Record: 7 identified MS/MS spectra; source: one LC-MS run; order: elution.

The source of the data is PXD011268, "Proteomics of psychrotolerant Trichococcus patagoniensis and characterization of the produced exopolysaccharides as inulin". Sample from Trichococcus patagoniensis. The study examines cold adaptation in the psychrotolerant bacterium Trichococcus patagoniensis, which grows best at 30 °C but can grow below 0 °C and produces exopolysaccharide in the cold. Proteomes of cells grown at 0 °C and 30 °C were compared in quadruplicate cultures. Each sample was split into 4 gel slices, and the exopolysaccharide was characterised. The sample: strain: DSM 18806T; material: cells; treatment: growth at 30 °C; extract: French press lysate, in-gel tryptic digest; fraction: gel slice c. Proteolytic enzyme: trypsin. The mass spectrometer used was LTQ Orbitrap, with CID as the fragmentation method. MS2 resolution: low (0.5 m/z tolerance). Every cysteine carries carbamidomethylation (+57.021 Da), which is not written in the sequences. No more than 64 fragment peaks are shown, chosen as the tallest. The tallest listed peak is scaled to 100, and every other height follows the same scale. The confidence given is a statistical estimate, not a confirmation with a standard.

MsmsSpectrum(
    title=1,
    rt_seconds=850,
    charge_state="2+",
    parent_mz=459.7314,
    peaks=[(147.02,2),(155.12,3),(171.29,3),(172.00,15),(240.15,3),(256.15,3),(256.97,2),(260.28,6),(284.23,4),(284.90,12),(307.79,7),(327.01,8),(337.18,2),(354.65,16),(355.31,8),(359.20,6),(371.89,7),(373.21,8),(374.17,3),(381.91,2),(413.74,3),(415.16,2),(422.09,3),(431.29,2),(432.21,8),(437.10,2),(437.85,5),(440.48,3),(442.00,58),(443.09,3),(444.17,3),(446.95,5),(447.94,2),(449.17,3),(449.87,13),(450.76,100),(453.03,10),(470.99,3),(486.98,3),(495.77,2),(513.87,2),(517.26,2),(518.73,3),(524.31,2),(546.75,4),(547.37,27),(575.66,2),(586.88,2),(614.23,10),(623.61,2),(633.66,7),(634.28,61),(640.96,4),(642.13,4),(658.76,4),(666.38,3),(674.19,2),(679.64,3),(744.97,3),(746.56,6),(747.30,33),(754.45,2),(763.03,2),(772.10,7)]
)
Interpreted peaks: 147.02 -> y1 | 260.28 -> y2 | 432.21 -> y4 | 547.37 -> y5 | 634.28 -> y6 | 747.30 -> y7 | 172.00 -> b2 | 284.90 -> b3 | 415.16 -> y4-17 | 155.12 -> b2-17 | 450.76 -> precursor-18^2
Sequence: GNLSDGDLK (secure)
Molecular formula: C37H63N11O16
Organism: Trichococcus patagoniensis
Measured neutral mass: 917.448 Da

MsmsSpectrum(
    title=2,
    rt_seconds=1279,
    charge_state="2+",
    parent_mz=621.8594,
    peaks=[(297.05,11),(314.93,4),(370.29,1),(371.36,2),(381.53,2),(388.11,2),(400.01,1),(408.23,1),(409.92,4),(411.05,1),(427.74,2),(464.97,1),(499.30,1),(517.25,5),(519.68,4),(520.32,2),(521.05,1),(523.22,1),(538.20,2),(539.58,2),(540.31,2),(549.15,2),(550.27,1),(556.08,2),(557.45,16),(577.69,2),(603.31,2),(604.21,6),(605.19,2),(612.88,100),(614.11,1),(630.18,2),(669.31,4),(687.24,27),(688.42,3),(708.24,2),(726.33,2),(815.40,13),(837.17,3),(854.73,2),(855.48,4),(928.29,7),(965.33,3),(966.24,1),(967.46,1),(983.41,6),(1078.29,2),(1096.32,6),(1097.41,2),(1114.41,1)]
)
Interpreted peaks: 388.11 -> y3 | 517.25 -> y4 | 630.18 -> y5 | 687.24 -> y6 | 815.40 -> y7 | 928.29 -> y8 | 557.45 -> y10^2 | 314.93 -> b3 | 556.08 -> b5 | 726.33 -> b7 | 855.48 -> b8 | 983.41 -> b9 | 1096.32 -> b10 | 669.31 -> y6-18 | 297.05 -> b3-18 | 409.92 -> b4-18 | 538.20 -> b5-18 | 837.17 -> b8-18 | 965.33 -> b9-18 | 1078.29 -> b10-18 | 612.88 -> precursor-18^2 | 688.42 -> y6 13C | 966.24 -> b9-18 13C | 1097.41 -> b10 13C
Sequence: EGQLKGIEQLK (secure)
Molecular formula: C54H95N15O18
Organism: Trichococcus patagoniensis
Measured neutral mass: 1241.704 Da

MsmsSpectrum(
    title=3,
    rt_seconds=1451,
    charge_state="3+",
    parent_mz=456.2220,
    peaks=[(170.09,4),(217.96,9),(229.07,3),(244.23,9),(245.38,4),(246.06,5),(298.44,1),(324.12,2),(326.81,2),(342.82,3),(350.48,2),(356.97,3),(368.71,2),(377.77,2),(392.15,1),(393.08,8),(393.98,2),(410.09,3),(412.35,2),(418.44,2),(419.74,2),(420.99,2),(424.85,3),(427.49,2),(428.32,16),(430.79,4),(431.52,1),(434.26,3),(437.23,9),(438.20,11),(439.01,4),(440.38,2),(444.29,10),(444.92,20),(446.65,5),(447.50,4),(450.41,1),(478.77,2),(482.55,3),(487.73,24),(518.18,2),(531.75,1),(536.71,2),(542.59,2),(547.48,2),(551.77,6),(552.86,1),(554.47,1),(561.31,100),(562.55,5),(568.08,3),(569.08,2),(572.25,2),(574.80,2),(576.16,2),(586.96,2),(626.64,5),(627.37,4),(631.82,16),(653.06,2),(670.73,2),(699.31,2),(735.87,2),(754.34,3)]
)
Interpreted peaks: 487.73 -> y9^2 | 561.31 -> y10^2 | 246.06 -> b2 | 393.08 -> b3 | 518.18 -> b9^2 | 229.07 -> b2-17 | 217.96 -> a2 | 393.98 -> b3 13C
Sequence: NMFGYTGTYKGK (secure)
Molecular formula: C62H91N15O18S
Organism: Trichococcus patagoniensis
Measured neutral mass: 1365.644 Da

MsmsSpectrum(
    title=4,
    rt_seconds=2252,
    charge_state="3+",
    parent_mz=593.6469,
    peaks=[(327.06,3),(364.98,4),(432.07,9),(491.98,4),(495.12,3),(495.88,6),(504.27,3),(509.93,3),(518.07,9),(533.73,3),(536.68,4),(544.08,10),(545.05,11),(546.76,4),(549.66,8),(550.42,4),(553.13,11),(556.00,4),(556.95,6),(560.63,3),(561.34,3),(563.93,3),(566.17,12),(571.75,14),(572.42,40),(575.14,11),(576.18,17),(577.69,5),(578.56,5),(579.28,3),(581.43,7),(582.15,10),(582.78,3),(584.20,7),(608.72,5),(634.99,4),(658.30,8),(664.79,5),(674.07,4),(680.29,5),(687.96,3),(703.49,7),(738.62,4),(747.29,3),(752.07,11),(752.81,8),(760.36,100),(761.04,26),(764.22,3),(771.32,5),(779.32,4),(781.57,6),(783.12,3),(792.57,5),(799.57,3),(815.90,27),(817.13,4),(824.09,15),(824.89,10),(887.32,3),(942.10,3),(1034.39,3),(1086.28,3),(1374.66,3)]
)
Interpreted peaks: 518.07 -> y9^2 | 553.13 -> y10^2 | 703.49 -> y13^2 | 760.36 -> y14^2 | 752.81 -> b14^2 | 799.57 -> y7-17
Sequence: MQNGGWAFAM(+15.99)IPAIKK (secure)
Molecular formula: C81H127N21O20S2
Organism: Trichococcus patagoniensis
Measured neutral mass: 1777.919 Da

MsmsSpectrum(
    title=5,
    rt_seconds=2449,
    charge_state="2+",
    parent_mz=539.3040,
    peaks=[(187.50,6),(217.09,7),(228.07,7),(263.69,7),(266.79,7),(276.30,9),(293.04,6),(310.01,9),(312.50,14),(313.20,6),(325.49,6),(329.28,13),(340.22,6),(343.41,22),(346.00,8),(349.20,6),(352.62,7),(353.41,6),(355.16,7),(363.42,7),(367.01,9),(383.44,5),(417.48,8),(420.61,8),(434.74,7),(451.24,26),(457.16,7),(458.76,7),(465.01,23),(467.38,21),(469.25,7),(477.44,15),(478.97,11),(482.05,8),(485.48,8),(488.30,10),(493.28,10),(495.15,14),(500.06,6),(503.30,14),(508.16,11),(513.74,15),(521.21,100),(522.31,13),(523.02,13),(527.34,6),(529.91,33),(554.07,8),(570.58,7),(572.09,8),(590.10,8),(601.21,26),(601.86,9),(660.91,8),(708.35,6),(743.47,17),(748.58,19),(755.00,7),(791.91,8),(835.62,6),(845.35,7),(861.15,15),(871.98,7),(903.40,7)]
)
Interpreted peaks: 417.48 -> y3 | 488.30 -> y4 | 601.21 -> y5 | 748.58 -> y6 | 217.09 -> b2 | 477.44 -> b4 | 529.91 -> precursor-18^2
Sequence: SELFLAELR (secure)
Molecular formula: C49H80N12O15
Organism: Trichococcus patagoniensis
Measured neutral mass: 1076.593 Da

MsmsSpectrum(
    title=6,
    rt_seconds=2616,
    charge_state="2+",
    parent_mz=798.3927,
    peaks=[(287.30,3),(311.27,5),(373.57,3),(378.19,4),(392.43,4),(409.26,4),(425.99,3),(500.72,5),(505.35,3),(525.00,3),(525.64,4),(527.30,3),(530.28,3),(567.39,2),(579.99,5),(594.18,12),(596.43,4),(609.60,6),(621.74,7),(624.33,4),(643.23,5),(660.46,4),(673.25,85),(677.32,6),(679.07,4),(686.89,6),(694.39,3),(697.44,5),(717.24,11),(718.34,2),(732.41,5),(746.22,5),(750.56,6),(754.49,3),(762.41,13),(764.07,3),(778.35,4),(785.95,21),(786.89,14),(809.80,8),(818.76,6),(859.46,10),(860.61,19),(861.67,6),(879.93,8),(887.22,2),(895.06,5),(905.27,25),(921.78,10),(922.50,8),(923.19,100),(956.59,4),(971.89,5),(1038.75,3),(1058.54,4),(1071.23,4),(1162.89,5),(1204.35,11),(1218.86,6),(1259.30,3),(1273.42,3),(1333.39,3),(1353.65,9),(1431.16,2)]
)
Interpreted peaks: 505.35 -> y5 | 673.25 -> y7 | 956.59 -> y10 | 525.00 -> b4 | 923.19 -> b8 | 1204.35 -> b11 | 679.07 -> b6-18 | 905.27 -> b8-18 | 1273.42 -> b12-18
Sequence: DM(+15.99)DFDGLIPALSTGK (secure)
Molecular formula: C69H110N16O25S
Organism: Trichococcus patagoniensis
Measured neutral mass: 1594.771 Da

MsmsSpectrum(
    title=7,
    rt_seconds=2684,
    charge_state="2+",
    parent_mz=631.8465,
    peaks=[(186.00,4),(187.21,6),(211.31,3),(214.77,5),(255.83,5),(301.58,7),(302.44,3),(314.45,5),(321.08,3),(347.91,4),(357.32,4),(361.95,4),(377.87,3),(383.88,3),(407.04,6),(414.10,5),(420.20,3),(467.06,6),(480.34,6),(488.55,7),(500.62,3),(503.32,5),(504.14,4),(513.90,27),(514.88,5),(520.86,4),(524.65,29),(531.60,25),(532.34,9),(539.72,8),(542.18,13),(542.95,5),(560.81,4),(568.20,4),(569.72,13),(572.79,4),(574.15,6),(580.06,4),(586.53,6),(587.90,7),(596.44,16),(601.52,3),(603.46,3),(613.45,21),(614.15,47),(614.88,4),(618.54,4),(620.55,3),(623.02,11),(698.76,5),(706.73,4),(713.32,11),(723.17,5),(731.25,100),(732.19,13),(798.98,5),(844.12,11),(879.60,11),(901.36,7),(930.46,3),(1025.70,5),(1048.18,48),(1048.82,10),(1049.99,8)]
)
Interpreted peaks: 731.25 -> y7 | 844.12 -> y8 | 901.36 -> y9 | 1048.18 -> y10 | 524.65 -> y10^2 | 532.34 -> b5 | 713.32 -> y7-18 | 623.02 -> precursor-18^2 | 732.19 -> y7 13C
Sequence: TIFGIPGMEGLK (probable)
Molecular formula: C58H95N13O16S
Organism: Trichococcus patagoniensis
Measured neutral mass: 1261.678 Da